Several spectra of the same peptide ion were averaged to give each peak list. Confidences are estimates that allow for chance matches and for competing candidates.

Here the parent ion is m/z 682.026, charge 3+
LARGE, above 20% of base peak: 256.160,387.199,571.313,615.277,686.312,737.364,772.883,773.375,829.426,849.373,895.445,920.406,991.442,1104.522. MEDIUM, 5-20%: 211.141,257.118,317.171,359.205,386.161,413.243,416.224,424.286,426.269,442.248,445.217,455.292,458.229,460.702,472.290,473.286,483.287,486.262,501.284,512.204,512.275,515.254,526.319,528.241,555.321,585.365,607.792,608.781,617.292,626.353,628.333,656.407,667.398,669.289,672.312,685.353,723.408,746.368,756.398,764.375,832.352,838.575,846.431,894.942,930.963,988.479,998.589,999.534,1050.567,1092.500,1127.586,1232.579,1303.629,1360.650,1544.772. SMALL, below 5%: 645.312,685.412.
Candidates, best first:
- ALAMLALGAQLAAYASSHER | 0.99
Modifications: none
Molecular formula: C89H146N26O27S
Calculated monoisotopic mass: 2043.0571 Da
Share of listed intensity explained: 66%
Bond coverage: 14 of 19
Residues the ladder does not order: A1-A3, S17-R20
Peak annotations:
- y9, 991.44
- y7, 849.37
- y8, 920.41
- y6, 686.31
- y16++, 829.43
- y15++, 772.88
- y10, 1104.52
- b4, 387.20
- y14++, 737.36
- y5, 615.28
- b3, 256.16
- y15++ isotope, 773.38
- b6, 571.31
- a4, 359.21
- y4, 528.24
- y13, 1360.65
- y13-NH3++, 672.31
- y7-NH3, 832.35
- y17++, 894.94
- internal GAQ, 257.12
- y11, 1232.58
- y12, 1303.63
- y8++, 460.70
- y15-NH3++, 764.38
- b8-H2O, 723.41
- y11-H2O++, 607.79
- y15, 1544.77
- y6-NH3, 669.29

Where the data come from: Taxonomy: Zea mays. MS/MS fragmentation: CID.